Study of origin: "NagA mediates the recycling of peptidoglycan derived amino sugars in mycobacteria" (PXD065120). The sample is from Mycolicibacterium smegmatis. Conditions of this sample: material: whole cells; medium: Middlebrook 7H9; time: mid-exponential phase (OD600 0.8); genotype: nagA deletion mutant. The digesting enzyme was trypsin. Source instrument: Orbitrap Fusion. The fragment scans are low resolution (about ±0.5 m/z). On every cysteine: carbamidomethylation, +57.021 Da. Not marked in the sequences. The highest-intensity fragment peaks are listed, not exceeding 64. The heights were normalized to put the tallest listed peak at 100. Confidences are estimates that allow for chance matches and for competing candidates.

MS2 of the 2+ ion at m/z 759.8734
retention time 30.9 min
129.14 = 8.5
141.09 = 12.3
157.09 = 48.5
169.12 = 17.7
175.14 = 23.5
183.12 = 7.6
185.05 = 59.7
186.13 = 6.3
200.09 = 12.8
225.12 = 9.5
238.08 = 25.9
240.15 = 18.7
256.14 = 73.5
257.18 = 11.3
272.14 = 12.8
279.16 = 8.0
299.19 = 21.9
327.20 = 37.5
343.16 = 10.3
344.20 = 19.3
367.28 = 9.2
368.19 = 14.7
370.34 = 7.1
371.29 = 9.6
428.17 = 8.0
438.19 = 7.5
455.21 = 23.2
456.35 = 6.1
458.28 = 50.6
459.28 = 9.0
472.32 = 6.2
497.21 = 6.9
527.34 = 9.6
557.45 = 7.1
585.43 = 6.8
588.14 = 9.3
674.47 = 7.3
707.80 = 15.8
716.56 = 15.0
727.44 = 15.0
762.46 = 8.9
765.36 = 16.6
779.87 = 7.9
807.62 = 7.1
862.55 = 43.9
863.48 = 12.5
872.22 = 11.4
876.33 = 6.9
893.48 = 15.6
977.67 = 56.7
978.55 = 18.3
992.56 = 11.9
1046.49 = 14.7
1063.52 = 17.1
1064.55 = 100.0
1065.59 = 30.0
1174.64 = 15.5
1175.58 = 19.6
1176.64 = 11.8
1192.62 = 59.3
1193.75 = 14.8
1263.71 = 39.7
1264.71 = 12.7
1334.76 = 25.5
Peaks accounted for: {"y1 +R": 175.14, "y4 +ALV": 458.28, "y6 +TD": 674.47, "y8 +TS": 862.55, "y9 +D": 977.67, "y10 +S": 1064.55, "y11 +Q": 1192.62, "y12 +A": 1263.71, "y13 +A": 1334.76, "y14^2 +P": 716.56, "b2 +SP": 185.05, "b3 +A": 256.14, "b4 +A": 327.20, "b5 +Q": 455.21, "y3-NH3": 370.34, "y10-H2O": 1046.49, "y11-H2O": 1174.64, "y11-NH3": 1175.58, "b3-H2O": 238.08, "b5-NH3": 438.19, "a2": 157.09, "a4": 299.19, "b5 M+1": 456.35, "y4 M+1": 459.28, "y8 M+1": 863.48, "y9 M+1": 978.55, "y10 M+1": 1065.59, "y11-NH3 M+1": 1176.64, "y11 M+1": 1193.75, "y12 M+1": 1264.71}
Peptide matches:
  SPAAQSDTSTDALVR - 99%
Formula: C61H103N19O26 | Calculated mass: 1517.7322 Da | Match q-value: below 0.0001